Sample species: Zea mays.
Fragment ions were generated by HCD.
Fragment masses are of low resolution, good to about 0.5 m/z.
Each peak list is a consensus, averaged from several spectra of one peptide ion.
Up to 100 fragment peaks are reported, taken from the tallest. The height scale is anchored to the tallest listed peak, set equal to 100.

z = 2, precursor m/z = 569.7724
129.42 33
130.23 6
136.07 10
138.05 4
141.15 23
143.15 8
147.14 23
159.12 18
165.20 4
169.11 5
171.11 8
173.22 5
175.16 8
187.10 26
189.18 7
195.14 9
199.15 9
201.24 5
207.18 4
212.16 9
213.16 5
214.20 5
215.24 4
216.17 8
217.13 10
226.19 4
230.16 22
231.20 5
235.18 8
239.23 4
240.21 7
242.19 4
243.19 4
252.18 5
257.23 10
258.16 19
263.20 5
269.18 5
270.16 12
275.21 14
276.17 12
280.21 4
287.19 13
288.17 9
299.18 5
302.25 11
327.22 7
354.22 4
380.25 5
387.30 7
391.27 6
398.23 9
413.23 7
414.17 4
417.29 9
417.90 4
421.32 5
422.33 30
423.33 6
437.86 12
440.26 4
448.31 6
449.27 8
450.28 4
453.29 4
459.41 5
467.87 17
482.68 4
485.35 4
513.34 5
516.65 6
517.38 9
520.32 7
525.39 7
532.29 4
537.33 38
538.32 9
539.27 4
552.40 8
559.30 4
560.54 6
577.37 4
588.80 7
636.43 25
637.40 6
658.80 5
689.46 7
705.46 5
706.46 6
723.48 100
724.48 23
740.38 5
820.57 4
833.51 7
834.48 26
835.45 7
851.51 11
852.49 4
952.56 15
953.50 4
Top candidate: ADTQSVDFQK
Assignment confidence: secure
Could also be: n/a
PTMs: none; Molecular formula: C48H75N13O19; Explained intensity: 49%; Bond coverage: 8 of 9; Stretches of unproven order: A1-D2
Assigned peaks:
147.14 → y(1)
159.12 → a(2)
169.11 → b(2)-H2O
187.10 → b(2)
257.23 → y(2)-H2O
258.16 → y(2)-NH3
270.16 → b(3)-H2O
275.21 → y(2)
288.17 → b(3)
398.23 → b(4)-H2O
422.33 → y(3)
423.33 → y(3) 13C
485.35 → b(5)-H2O
520.32 → y(4)-NH3
537.33 → y(4)
538.32 → y(4) 13C
636.43 → y(5)
637.40 → y(5) 13C
705.46 → y(6)-H2O
706.46 → y(6)-NH3
723.48 → y(6)
724.48 → y(6) 13C
833.51 → y(7)-H2O
834.48 → y(7)-NH3
835.45 → y(7)-NH3 13C
851.51 → y(7)
852.49 → y(7) 13C
952.56 → y(8)
953.50 → y(8) 13C